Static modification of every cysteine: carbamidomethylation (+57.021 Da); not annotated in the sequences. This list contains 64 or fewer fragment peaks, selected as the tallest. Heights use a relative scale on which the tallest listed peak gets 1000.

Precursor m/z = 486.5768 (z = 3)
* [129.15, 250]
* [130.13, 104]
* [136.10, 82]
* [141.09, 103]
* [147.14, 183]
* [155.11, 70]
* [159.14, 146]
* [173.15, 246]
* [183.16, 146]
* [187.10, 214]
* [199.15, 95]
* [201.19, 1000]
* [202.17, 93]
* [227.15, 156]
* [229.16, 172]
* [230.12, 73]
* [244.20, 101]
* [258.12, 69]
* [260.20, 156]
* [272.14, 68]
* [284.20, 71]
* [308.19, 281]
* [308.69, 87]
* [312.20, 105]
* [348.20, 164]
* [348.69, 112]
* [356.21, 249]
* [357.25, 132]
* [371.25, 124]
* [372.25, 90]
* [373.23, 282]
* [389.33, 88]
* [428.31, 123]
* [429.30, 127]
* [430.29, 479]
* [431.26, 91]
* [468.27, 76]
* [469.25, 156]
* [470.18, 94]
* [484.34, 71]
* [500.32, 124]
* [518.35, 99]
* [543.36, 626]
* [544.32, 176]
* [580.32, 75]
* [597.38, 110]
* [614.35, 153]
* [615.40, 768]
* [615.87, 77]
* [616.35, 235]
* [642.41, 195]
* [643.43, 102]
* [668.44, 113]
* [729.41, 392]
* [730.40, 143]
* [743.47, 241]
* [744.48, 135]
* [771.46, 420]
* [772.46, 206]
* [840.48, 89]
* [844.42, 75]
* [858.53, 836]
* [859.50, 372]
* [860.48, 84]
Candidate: KDLADADNPEELK [0.99]
PTMs: none
Calculated mass: 1456.7046 Da
Mass error: +2.8 ppm
Explained intensity: 32%
Protein: Carboxyl transferase (Nmar_0272, A9A340)
Location: 443-455
Organism: Nitrosopumilus maritimus
Neutral mass: 1456.709 Da
Stretches of unproven order: K1-D2, L3-A4, D7-N8
Peaks accounted for: 129.15 = y1-H2O, 147.14 = y1, 227.15 = b2-NH3, 244.20 = b2, 260.20 = y2, 272.14 = b5^2, 356.21 = b7-H2O^2 or y6-H2O^2, 371.25 = y3-H2O, 389.33 = y3, 428.31 = b4, 500.32 = y4-H2O, 518.35 = y4, 543.36 = b5, 544.32 = b5 isotope, 597.38 = y5-H2O or b6-NH3, 614.35 = b6, 615.40 = y5, 729.41 = y6 or b7, 844.42 = y7

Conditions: The material is from Nitrosopumilus maritimus SCM1. Conditions of this sample: strain: SCM1; material: whole cells; medium: trace metal clean medium with 1 mM ammonia. Digestion was done with trypsin. The instrument was Orbitrap Fusion. Low-resolution MS/MS; allow 0.5 m/z on fragment masses.